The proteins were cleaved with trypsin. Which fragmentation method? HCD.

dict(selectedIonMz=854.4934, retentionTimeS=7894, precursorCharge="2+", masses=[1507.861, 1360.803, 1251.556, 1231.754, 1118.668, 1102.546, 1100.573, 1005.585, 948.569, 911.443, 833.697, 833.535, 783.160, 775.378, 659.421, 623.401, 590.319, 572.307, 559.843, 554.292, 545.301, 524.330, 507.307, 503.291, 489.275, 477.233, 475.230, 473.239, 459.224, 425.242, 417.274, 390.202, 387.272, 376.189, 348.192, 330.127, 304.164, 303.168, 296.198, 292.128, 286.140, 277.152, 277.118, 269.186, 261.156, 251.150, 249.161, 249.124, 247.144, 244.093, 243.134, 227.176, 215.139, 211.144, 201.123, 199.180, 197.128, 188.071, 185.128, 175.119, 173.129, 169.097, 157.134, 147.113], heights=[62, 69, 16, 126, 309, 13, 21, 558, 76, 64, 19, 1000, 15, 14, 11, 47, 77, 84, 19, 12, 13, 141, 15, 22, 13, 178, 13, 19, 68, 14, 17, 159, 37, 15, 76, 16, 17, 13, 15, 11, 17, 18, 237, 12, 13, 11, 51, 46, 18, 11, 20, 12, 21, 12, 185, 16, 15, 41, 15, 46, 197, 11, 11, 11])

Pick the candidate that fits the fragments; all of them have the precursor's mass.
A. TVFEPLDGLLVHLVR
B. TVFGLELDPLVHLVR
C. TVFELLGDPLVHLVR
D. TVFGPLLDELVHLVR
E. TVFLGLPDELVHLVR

Answer: C, TVFELLGDPLVHLVR. How many b and y ions match? 10 for A, 11 for B, 18 for C, 8 for D and 8 for E.

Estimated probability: 99%
Peak assignments:
m/z 173.129: a2
m/z 175.119: y1
m/z 199.180: internal LL-CO
m/z 201.123: b2
m/z 211.144: internal PL
m/z 215.139: internal EL-CO
m/z 227.176: internal LL
m/z 243.134: internal EL
m/z 247.144: internal VF
m/z 249.124: internal FE-CO
m/z 251.150: internal HL
m/z 277.118: internal FE
m/z 286.140: internal LGD
m/z 348.192: b3
m/z 376.189: internal VFE
m/z 387.272: y3
m/z 390.202: internal FEL
m/z 417.274: y7^2+
m/z 425.242: internal DPLV
m/z 459.224: b4-H2O
m/z 477.233: b4
m/z 489.275: internal VFEL
m/z 503.291: y9^2+
m/z 507.307: y4-NH3
m/z 524.330: y4
m/z 559.843: y10^2+
m/z 572.307: b5-H2O
m/z 590.319: b5
m/z 623.401: y5
m/z 659.421: internal PLVHLV
m/z 833.535: y7
m/z 948.569: y8
m/z 1005.585: y9
m/z 1118.668: y10
m/z 1231.754: y11
m/z 1360.803: y12
m/z 1507.861: y13